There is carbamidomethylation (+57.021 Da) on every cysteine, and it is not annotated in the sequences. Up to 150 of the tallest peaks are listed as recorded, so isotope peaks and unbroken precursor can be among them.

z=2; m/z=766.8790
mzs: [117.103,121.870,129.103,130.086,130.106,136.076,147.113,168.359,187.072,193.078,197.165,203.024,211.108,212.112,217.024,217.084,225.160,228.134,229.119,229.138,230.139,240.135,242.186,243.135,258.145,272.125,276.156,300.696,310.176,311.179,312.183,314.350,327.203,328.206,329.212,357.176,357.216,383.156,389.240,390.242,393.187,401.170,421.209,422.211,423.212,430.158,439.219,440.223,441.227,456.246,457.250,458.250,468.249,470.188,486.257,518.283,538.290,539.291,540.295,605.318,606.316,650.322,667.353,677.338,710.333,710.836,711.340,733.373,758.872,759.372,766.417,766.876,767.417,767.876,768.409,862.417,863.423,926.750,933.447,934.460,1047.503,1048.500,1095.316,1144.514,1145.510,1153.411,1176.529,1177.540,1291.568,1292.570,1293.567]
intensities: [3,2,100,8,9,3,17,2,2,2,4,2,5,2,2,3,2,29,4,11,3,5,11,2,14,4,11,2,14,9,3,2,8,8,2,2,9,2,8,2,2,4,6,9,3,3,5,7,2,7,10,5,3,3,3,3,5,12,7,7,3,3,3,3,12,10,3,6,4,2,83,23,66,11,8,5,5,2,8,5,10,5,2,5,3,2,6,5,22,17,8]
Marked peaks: {"129.10": "y1-H2O", "766.88": "p^2", "1291.57": "y11", "1292.57": "y11 M+1", "147.11": "y1", "258.15": "y2-H2O", "710.33": "y12^2", "276.16": "y2", "242.19": "b2", "710.84": "y12^2 M+1", "1047.50": "y9", "357.22": "b3", "130.11": "y1-H2O M+1", "389.24": "y3", "933.45": "y8", "130.09": "y1-NH3", "1293.57": "y11 M+2", "605.32": "y5", "733.37": "y6", "1176.53": "y10", "1048.50": "y9 M+1", "862.42": "y7", "863.42": "y7 M+1", "1144.51": "b10", "1177.54": "y10 M+1", "518.28": "y4", "711.34": "y12^2 M+2", "486.26": "b4", "1145.51": "b10 M+1", "468.25": "b4-H2O", "430.16": "internal-DENA", "225.16": "b2-NH3", "390.24": "y3 M+1"}
Sequence: LKDENAEQSEIEK, confident, 99%
Precursor error: +4.5 ppm; Share of listed intensity explained: 46%; Bonds covered: 12 of 12; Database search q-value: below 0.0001; Residues the ladder does not order: none

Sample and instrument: Protease used: trypsin. Peptides were fragmented with HCD.